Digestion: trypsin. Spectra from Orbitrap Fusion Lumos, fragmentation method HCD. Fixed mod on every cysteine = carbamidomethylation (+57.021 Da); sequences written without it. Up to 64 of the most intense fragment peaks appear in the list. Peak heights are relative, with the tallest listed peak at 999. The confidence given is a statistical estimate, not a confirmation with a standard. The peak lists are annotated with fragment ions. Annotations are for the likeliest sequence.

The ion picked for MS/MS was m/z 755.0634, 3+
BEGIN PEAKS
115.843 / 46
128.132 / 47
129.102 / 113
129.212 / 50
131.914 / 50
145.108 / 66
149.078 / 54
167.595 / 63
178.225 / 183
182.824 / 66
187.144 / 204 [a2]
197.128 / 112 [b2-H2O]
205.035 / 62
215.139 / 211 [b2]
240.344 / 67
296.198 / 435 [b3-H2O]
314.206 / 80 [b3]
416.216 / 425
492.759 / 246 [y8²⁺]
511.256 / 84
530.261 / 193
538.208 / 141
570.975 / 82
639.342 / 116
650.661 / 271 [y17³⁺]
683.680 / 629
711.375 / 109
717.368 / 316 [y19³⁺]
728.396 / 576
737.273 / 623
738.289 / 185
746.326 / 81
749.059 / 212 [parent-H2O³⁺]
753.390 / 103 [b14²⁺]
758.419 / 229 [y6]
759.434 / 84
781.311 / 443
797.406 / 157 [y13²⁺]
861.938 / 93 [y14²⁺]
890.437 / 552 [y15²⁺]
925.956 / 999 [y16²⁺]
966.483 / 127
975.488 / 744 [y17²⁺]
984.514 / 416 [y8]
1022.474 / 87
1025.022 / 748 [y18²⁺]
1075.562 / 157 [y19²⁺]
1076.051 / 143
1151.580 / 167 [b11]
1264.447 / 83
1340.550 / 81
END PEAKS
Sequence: ITVVAGEHNTEKPEPTEQKR - very strong
PTMs: none
Precursor error: +3.5 ppm
Backbone bonds with an ion: 10 of 19
Precursor neutral mass: 2262.168 Da